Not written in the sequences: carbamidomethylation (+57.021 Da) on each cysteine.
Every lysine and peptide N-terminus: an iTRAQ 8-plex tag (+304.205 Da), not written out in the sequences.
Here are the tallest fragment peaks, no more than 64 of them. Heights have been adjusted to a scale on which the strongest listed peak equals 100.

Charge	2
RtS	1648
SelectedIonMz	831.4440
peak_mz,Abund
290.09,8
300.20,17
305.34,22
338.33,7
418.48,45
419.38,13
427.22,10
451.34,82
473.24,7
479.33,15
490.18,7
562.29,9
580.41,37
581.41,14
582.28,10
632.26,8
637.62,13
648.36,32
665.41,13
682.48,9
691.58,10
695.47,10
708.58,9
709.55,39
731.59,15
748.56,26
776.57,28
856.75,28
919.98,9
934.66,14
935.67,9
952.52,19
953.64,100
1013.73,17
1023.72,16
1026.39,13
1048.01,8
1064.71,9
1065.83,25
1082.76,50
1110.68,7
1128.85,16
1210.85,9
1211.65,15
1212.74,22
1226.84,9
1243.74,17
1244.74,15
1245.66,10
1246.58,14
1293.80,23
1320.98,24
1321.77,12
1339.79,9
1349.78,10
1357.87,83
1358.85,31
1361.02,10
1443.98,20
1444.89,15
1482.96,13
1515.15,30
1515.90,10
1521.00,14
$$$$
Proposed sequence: IYEQDEEK 99%
Modifications: only the fixed ones
Elemental formula: C59[13C]14H116N16[15N]2O25
Calculated mass: 1660.8769 Da
Share of listed intensity explained: 35%
Backbone bonds with an ion: 5 of 7
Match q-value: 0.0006
Precursor neutral mass: 1660.873 Da
Residues the ladder does not order: Y2-E3, Q4-D5
Peak labels: y1+ 451.34; y2+ 580.41; y3+ 709.55; y5+ 952.52; b1+ 418.48; b5+ 953.64; b6+ 1082.76; b7+ 1211.65; y3-H2O+ 691.58; y5-H2O+ 934.66; a3+ 682.48; b6-H2O+ or y6-NH3+ 1064.71; b1+ 13C 419.38; y5-H2O+ 13C 935.67

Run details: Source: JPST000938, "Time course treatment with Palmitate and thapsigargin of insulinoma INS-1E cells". The sample under study is from Rattus rattus. The sample: material: INS-1E insulinoma cells; strain: INS-1E. The proteins had been digested by trypsin. Spectra from LTQ Orbitrap Velos, fragmentation method CID. Fragment masses are of low resolution, good to about 0.5 m/z.